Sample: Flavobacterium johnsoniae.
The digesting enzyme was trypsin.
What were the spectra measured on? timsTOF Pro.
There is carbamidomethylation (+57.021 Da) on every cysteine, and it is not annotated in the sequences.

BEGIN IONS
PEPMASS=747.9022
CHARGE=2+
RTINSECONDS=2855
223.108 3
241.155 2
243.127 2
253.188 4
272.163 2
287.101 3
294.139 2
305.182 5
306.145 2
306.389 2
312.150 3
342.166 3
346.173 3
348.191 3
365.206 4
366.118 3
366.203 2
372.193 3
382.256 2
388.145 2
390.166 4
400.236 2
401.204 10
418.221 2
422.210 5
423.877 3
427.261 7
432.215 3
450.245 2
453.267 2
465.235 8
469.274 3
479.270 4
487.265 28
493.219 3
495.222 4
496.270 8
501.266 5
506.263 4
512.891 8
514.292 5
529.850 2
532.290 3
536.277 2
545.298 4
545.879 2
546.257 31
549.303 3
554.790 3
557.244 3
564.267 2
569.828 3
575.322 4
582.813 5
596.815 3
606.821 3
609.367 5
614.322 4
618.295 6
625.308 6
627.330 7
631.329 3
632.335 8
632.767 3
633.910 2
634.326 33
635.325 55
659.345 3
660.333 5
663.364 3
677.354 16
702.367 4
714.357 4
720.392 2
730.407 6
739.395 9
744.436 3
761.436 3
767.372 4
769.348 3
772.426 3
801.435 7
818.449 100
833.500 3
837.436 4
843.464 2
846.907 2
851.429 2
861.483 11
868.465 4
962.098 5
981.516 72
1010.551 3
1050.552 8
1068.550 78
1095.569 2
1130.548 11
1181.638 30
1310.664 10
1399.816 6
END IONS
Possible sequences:
1. ALELSYALFSQPR 99%
PTMs: none | Mass error: +1.3 ppm | Bonds covered: 8 of 12 | From protein: Hydrolase or acyltransferase (Alpha/beta hydrolase superfamily)-like protein (Fjoh_0235, A5FNF1) | Position in protein: 30-42 | Order not shown by the fragments: A1-L2, A7-L8, Q11-R13
Annotation: 348.191 int(YAL), 365.206 y6-H2O 2+, 400.236 y3, 427.261 b4, 487.265 y4, 496.270 b5-H2O, 514.292 b5, 582.813 y10-NH3 2+, 634.326 y5, 659.345 b6-H2O, 677.354 b6, 739.395 p-NH3 2+, 801.435 y7-NH3, 818.449 y7, 843.464 b8-H2O, 861.483 b8, 981.516 y8, 1050.552 y9-H2O, 1068.550 y9, 1095.569 b10, 1181.638 y10, 1310.664 y11